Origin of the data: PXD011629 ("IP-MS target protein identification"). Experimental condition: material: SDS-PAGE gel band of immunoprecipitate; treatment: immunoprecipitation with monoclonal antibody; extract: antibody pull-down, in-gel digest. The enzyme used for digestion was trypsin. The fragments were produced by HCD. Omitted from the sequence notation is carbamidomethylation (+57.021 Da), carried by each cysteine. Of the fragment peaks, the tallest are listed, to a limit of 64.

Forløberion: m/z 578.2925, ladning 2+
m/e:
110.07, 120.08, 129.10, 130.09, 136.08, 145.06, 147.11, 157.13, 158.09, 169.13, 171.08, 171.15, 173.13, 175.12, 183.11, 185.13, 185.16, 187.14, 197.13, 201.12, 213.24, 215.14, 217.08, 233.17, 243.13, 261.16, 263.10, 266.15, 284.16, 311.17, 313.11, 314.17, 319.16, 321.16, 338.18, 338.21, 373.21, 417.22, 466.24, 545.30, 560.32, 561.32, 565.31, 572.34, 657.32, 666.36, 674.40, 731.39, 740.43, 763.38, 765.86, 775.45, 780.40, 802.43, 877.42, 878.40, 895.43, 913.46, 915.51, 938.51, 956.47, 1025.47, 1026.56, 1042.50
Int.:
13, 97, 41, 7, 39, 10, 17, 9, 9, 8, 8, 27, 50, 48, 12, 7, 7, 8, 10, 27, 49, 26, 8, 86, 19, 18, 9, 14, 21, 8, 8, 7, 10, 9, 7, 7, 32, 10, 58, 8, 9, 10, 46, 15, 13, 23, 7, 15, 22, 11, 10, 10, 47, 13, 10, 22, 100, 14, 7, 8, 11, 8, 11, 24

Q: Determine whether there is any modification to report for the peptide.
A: Nope.

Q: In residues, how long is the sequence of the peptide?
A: Peptide length = 10 residues.

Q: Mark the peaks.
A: immonium F 120.08 | immonium Y 136.08 | y1-17 158.09 | internal-TV-28 173.13 | y1 175.12 | internal-TV-18 183.11 | internal-TV 201.12 | a2 233.17 | b2 261.16 | internal-FD 263.10 | y2-17 321.16 | y2 338.18 | y4 466.24 | y5 565.31 | y6 666.36 | y7-17 763.38 | y7 780.40 | y8-18 877.42 | y8-17 878.40 | y8 895.43 | y9-17 1025.47 | y9 1042.50

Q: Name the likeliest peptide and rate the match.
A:
1) LFDNTVGAYR, 0.99

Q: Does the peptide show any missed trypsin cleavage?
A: Missed sites: 0.

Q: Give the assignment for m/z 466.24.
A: That peak, m/z 466.24, is y4: the last 4 residues (GAYR), charge 1+.